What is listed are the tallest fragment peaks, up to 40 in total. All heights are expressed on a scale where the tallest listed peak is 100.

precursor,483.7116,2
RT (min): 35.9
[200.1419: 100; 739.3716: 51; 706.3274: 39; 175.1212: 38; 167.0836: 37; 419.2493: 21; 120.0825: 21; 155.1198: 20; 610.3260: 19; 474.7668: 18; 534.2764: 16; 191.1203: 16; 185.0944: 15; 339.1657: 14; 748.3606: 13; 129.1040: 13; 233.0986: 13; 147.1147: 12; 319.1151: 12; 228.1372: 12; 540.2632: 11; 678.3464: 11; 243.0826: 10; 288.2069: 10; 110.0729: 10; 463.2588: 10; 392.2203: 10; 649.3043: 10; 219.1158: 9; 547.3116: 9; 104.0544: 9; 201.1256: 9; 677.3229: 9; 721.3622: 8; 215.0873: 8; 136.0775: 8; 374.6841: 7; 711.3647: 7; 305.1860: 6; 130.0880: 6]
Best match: EMGN(+0.98)DMIR
Confidence in the match: 99%
Other candidates: none
Modifications: deamidation on N4
Elemental formula: C37H63N11O15S2
Theoretical neutral mass: 965.3947 Da
Matched intensity: 25%
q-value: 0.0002
Precursor neutral mass: 965.409 Da
Fragment assignments: y1 175.12, y2 288.21, y3 419.25, y4 534.28, y5 649.30, y6 706.33, b2-H2O 243.08, a2 233.10, imm(M) 104.05

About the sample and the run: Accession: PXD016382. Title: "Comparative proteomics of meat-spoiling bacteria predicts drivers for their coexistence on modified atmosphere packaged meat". Conditions of this sample: material: bacterial cells; medium: meat simulation medium; time: exponential growth phase. Cleaved with trypsin. The instrument in this experiment was Q Exactive HF-X; ions were fragmented by HCD.